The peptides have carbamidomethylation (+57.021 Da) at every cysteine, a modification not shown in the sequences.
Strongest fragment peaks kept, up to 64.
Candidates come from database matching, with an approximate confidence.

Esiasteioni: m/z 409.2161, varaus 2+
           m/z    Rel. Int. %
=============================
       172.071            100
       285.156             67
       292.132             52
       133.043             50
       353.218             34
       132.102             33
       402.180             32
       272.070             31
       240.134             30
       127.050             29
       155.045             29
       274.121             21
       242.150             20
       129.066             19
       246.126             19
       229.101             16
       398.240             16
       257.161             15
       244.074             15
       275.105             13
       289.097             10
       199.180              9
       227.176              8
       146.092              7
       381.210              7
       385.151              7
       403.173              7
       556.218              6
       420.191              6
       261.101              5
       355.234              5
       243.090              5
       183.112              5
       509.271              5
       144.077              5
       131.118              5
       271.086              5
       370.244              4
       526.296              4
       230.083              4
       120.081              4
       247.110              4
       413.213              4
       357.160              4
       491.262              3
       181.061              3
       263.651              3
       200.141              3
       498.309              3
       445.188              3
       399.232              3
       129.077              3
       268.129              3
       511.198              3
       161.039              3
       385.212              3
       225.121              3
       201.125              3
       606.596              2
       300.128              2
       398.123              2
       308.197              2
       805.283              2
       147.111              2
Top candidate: GNLLQCI, 98%
Modified residues: only the fixed ones; Chemical formula: C34H60N10O11S; Theoretical neutral mass: 816.4164 Da; Error: +1.6 ppm; Matched intensity: 61%; Bonds covered: 5 of 6; Taxon: Homo sapiens; Specificity: one end was not made by the enzyme
Marked peaks: y1 at 132.102; Imm-C(cam) at 133.043; a2 at 144.077; b2-17 at 155.045; b2 at 172.071; internal LL-28 at 199.180; internal LL at 227.176; internal LQ at 242.150; a3 at 257.161; internal QC-28 at 261.101; b3-17 at 268.129; y2-18 at 274.121; b3 at 285.156; internal QC at 289.097; y2 at 292.132; internal LLQ at 355.234; a4 at 370.244; b4-17 at 381.210; b4 at 398.240; y3-18 at 402.180; y3 at 420.191; b5-17 at 509.271; b5 at 526.296

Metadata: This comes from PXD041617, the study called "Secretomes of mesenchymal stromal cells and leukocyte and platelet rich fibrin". Sample source (organism): Homo sapiens. Recorded for this sample: material: L-PRF conditioned medium; extract: conditioned medium, 3 kDa ultrafiltration. Proteolysis: trypsin. The measurements used LTQ Orbitrap Elite as the mass spectrometer and HCD for fragmentation.